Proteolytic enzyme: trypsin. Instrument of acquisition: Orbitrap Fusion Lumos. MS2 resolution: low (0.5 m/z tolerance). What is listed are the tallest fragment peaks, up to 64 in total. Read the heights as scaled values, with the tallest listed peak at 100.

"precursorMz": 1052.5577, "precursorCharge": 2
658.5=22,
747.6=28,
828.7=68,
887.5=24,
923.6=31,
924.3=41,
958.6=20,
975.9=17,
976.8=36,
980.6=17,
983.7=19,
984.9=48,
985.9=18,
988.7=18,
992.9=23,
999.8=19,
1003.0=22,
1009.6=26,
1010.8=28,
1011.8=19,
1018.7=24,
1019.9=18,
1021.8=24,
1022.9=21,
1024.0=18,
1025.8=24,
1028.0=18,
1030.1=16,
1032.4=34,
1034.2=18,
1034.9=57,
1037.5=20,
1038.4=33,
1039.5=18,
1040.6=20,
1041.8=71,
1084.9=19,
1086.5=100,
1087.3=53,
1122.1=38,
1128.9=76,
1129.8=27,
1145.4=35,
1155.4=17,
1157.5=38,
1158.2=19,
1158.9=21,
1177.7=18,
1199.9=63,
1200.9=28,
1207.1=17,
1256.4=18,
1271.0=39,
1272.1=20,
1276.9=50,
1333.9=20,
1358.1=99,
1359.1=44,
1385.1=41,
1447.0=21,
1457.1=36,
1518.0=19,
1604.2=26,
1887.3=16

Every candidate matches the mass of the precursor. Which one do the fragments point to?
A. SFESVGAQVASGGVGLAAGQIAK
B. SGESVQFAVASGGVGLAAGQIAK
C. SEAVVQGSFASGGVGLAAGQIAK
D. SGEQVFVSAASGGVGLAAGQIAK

(D)

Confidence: confident
Peak identities: y7 (658.5), y9 (828.7), y11 (984.9), y12 (1041.8), y13 (1128.9), y14 (1199.9), y15 (1271.0), y16 (1358.1), y17 (1457.1), y18 (1604.2), b7 (747.6), b10 (976.8), b13 (1177.7), b14 (1276.9), b15 (1333.9), b16 (1447.0), b17 (1518.0), b21 (1887.3), y11 isotope (985.9), y13 isotope (1129.8), y14 isotope (1200.9), y15 isotope (1272.1), y16 isotope (1359.1)